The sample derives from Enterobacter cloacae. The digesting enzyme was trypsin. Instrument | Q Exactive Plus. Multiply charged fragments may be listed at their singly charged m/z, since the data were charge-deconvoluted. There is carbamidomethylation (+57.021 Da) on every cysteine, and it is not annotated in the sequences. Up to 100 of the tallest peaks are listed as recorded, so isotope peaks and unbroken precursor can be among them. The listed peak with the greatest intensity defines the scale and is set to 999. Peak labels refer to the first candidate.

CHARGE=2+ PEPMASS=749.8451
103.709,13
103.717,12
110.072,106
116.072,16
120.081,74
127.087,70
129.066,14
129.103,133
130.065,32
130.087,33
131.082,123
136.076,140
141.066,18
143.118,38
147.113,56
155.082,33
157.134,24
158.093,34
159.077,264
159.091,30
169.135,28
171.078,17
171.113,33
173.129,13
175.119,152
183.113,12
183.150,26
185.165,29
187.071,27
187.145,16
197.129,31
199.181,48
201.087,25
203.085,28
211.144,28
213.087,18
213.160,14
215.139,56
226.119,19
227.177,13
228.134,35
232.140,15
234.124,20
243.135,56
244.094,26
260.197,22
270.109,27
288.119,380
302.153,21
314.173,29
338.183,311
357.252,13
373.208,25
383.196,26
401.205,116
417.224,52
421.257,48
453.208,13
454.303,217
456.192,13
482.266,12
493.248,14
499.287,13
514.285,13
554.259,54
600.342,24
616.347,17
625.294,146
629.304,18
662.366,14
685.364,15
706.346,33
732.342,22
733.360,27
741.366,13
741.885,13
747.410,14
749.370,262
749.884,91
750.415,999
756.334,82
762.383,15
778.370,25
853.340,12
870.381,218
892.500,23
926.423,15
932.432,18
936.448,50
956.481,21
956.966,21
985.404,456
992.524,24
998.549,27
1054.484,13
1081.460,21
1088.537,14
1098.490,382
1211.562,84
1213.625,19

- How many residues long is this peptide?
  13 residues in total.

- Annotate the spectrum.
  y1+ +R (175.119); y2+ +Y (338.183); y3+ +D (453.208); y4+ +T (554.259); y5+ +A (625.294); y6+ +M (756.334); y7+ +N (870.381); y8+ +D (985.404); y9+ +L (1098.490); y10+ +L (1211.562); b2+ +SA (159.077); b3+ +E (288.119); b4+ +L (401.205); b5+ +L (514.285); b6+ +D (629.304); y1-NH3+ (158.093); y7-NH3+ (853.340); y9-NH3+ (1081.460); b2-H2O+ (141.066); b3-H2O+ (270.109); b4-H2O+ (383.196); a2+ (131.082); a4+ (373.208); int. LL-CO (199.181); int. AE (201.087); int. MA (203.085); int. EL-CO (215.139); int. LL (227.177); int. EL (243.135); int. AEL (314.173); imm. Y (136.076)

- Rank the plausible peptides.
  SAELLDNMATDYR
Confidence: 99%

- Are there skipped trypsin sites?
  No missed sites.

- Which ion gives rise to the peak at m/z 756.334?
  m/z: 756.334 | Ion: y6+ | Description: the last 6 residues (MATDYR), charge 1+

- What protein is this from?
  Z-ring associated protein G (TUM16652_10620, A0ABD0BQK4), residues 59 to 71 (shared; other genes: 3).

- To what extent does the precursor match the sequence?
  Computed m/z 749.8458, giving -0.9 ppm error.